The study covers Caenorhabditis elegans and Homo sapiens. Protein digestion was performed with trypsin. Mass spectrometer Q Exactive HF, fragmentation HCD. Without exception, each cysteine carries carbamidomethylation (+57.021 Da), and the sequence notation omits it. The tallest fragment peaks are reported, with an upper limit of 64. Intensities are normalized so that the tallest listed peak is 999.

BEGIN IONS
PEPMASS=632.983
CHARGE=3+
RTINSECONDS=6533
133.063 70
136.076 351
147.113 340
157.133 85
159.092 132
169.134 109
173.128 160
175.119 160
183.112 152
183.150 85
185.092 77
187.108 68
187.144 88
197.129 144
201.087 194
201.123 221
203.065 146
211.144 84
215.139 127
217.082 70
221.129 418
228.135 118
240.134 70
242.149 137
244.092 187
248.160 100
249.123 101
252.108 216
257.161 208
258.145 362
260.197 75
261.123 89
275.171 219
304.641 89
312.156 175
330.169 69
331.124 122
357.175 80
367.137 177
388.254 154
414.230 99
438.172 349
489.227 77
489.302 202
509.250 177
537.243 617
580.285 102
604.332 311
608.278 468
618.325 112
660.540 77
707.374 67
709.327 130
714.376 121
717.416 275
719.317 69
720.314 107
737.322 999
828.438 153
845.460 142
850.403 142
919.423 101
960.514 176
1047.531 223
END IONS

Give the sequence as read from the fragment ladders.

The precursor has m/z 632.983 and charge 3+, which gives a neutral mass of 1895.927 Da.

Stepping through the y ions from the C-terminus, beginning from water plus a proton (19.018):
y1 147.113: +128.095 = K
y2 275.171: +128.058 = Q
y3 388.254: +113.083 = L/I
y4 489.302: +101.048 = T
y5 604.332: +115.030 = D
y6 717.416: +113.084 = L/I
y7 845.460: +128.044 = Q
y9 1047.531: +202.071 = a gap consistent with A + M, or D + S
Last y ion to whole peptide (MH+): 849.40 = residues not identified by this step

b ions read from the N-terminal end; the starting point is a proton (1.007):
b2 252.108: +251.101 = a gap consistent with H + N
b3 367.137: +115.029 = D
b4 438.172: +71.035 = A
b5 537.243: +99.071 = V
b6 608.278: +71.035 = A
b7 737.322: +129.044 = E
b8 850.403: +113.081 = L/I

The steps fix [251.101 Da]DAVAEL[202.071 Da]QLDTLQK, where a mass stands for residues that they leave open. Mass does not tell L from I, so L stands for either.

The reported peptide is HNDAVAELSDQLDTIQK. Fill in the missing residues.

HN weighs 251.102, for the gap of 251.101.
SD weighs 202.059, for the gap of 202.071.
Peptide mass: 1895.922 Da (calculated).

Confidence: 99%
Annotation:
m/z 147.11: y1
m/z 173.13: internal LS-CO
m/z 183.11: internal LS-H2O
m/z 187.14: internal TI-CO
m/z 197.13: internal TI-H2O
m/z 201.09: internal AE
m/z 201.12: internal LS
m/z 203.07: internal SD
m/z 215.14: internal TI
m/z 217.08: internal DT
m/z 242.15: internal QL
m/z 244.09: internal DQ
m/z 252.11: b2
m/z 257.16: y2-H2O
m/z 258.15: y2-NH3
m/z 275.17: y2
m/z 304.64: b6++
m/z 331.12: internal SDQ
m/z 357.18: internal DQL
m/z 367.14: b3
m/z 388.25: y3
m/z 414.23: y7-H2O++
m/z 438.17: b4
m/z 489.30: y4
m/z 537.24: b5
m/z 580.29: a6
m/z 604.33: y5
m/z 608.28: b6
m/z 709.33: a7
m/z 717.42: y6
m/z 719.32: b7-H2O
m/z 737.32: b7
m/z 828.44: y7-NH3
m/z 845.46: y7
m/z 850.40: b8
m/z 919.42: b9-H2O
m/z 1047.53: y9